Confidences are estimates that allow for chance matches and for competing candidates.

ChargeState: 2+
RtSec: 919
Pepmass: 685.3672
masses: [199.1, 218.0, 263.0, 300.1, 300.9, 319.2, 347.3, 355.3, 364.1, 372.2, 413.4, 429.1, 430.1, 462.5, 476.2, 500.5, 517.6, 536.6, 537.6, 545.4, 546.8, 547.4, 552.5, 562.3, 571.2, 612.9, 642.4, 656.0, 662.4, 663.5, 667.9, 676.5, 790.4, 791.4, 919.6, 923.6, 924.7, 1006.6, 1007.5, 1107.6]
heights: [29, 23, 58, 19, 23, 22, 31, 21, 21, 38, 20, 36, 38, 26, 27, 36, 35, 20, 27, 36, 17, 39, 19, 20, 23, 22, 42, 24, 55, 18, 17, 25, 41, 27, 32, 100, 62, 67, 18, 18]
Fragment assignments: 372.2 -> y4, 500.5 -> y5 +K, 571.2 -> y6 +A, 642.4 -> y7 +A, 923.6 -> y10 +PAI, 462.5 -> y10++, 319.2 -> b3 +GC[Carbamidomethyl]T, 355.3 -> y4-NH3, 429.1 -> b4-H2O, 430.1 -> b4-NH3, 218.0 -> b2 or y2, 676.5 -> parent-H2O++, 924.7 -> y10 isotope
ID: GC[Carbamidomethyl]TQPAIAAKPGAK
Estimated confidence: very strong
Molecular formula: C58H100N18O18S; Calculated mass: 1368.7184 Da; Share of listed intensity explained: 39%; Cleavages seen: 6 of 13; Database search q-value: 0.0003; Neutral mass: 1368.720 Da; Residues whose order the peaks leave open: G1-T3, P5-I7, P11-K14

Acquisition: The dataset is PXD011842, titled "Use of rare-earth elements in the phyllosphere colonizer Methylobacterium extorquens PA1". The material is from Methylorubrum extorquens PA1. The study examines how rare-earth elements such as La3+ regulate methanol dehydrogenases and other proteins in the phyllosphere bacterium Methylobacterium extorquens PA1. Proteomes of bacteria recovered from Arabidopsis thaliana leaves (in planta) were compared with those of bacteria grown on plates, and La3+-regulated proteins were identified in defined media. Sample conditions: strain: PA1; material: bacterial cells. The digesting enzyme was trypsin. The mass spectrometer used was Orbitrap Fusion, with HCD as the fragmentation method. Fragment m/z values are accurate only to about 0.5.